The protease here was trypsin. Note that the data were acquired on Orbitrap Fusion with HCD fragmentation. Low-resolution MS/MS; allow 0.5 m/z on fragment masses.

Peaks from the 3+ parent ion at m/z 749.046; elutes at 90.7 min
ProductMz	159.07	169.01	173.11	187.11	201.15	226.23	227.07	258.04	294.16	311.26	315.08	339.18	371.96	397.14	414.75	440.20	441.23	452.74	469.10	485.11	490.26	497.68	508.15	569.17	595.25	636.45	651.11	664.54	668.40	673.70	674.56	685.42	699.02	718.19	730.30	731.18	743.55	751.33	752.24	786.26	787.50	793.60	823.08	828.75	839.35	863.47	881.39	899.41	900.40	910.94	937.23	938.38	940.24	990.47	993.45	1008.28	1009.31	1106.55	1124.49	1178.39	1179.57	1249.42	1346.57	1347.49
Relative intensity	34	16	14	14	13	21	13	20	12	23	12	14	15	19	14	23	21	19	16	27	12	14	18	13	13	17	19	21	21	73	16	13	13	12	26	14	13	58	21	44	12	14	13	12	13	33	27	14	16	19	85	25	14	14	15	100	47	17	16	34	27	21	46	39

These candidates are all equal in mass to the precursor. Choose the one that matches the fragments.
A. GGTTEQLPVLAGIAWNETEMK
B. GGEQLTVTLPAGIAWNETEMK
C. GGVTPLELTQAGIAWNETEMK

GGEQLTVTLPAGIAWNETEMK, option B. Count the b and y ions that match: 10 for A, 17 for B and 9 for C.

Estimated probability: 99%
Peak labels:
* 159.07 = imm W
* 371.96 = b4
* 469.10 = y7^2
* 485.11 = b5
* 508.15 = y4
* 569.17 = b6-NH3
* 673.70 = y12^2
* 730.30 = y13^2
* 751.33 = y6
* 752.24 = y6 13C
* 786.26 = b8
* 881.39 = b9-H2O or y16^2
* 899.41 = b9
* 910.94 = b18-H2O^2
* 937.23 = y7
* 938.38 = y7 13C
* 1008.28 = y8
* 1009.31 = y8 13C
* 1124.49 = b12
* 1178.39 = y10
* 1179.57 = y10 13C
* 1249.42 = y11
* 1346.57 = y12
* 1347.49 = y12 13C